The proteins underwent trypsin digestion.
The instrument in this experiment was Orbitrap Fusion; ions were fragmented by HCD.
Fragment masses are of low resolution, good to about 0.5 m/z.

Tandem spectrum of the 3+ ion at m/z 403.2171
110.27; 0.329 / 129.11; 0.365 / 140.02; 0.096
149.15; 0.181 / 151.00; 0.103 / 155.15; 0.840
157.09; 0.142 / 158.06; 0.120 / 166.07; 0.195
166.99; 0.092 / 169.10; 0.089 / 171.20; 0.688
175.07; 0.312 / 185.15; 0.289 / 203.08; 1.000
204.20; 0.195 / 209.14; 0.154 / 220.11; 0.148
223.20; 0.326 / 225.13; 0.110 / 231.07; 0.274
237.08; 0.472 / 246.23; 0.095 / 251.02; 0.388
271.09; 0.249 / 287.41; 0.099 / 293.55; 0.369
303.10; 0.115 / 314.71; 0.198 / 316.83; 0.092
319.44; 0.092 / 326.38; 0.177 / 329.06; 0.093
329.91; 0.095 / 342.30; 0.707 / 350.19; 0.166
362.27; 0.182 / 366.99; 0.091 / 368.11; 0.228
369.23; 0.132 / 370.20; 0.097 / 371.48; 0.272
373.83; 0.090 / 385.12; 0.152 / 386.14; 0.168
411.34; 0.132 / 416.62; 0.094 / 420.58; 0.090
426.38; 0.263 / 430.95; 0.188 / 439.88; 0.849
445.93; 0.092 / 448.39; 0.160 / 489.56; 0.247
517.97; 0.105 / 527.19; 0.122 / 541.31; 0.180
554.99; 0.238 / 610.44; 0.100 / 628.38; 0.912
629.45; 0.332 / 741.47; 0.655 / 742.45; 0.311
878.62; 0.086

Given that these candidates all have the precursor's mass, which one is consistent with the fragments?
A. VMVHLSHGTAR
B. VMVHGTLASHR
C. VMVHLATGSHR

A; VMVHLSHGTAR. Matches among the b and y ions: 16 for A, 13 for B and 14 for C.

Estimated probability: 0.99
Fragment annotation: 175.07 y1, 246.23 y2, 541.31 y5, 271.09 y5^2, 628.38 y6, 314.71 y6^2, 741.47 y7, 371.48 y7^2, 878.62 y8, 439.88 y8^2, 293.55 y8^3, 489.56 y9^2, 554.99 y10^2, 231.07 b2, 157.09 y1-H2O, 203.08 a2, 110.27 immonium H, 629.45 y6 13C, 742.45 y7 13C